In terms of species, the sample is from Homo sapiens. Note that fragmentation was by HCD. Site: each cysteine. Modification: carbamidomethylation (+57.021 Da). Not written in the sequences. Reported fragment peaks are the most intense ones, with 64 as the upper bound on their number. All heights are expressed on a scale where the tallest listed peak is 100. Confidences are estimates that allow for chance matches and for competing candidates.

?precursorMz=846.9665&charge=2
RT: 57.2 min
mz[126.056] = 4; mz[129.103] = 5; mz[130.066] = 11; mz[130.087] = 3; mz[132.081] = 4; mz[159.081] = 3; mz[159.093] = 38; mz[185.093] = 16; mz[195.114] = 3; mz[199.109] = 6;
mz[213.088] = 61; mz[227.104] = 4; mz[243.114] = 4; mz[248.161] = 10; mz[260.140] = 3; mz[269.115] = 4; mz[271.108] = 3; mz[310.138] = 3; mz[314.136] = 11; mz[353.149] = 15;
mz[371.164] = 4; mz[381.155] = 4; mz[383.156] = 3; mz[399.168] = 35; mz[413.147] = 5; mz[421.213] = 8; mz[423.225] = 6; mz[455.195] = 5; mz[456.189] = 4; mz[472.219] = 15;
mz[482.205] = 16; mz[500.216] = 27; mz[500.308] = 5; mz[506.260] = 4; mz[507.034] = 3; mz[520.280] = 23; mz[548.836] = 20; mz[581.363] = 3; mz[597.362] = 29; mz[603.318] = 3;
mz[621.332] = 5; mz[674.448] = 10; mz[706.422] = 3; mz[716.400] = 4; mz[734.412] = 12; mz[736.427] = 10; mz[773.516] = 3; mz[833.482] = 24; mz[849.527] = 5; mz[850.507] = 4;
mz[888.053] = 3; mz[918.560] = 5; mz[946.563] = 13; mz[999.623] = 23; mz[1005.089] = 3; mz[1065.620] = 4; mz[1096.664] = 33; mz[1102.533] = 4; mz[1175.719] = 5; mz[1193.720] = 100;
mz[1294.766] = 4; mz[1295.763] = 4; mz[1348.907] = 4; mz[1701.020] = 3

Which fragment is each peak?
- 248.161: y(2)
- 674.448: y(6)
- 773.516: y(7)
- 500.308: y(9)++
- 1096.664: y(10)
- 548.836: y(10)++
- 1193.720: y(11)
- 597.362: y(11)++
- 1294.766: y(12)
- 213.088: b(2)
- 399.168: b(3)
- 500.216: b(4)
- 129.103: y(1)-H2O
- 130.087: y(1)-NH3
- 1175.719: y(11)-H2O
- 381.155: b(3)-H2O
- 482.205: b(4)-H2O
- 1102.533: b(10)-H2O
- 185.093: a(2)
- 472.219: a(4)
- 195.114: internal-PP
- 199.109: internal-TP
- 227.104: internal-PE
- 421.213: internal-PPPE
- 423.225: internal-PPEV
- 520.280: internal-PPPEV
- 159.093: imm(W)
- 1295.763: y(12) isotope

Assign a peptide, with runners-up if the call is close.
PDWTPPPEVTLVLTK, 0.99

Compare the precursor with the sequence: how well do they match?
Theoretical m/z = 846.9640, thus error = +3.0 ppm.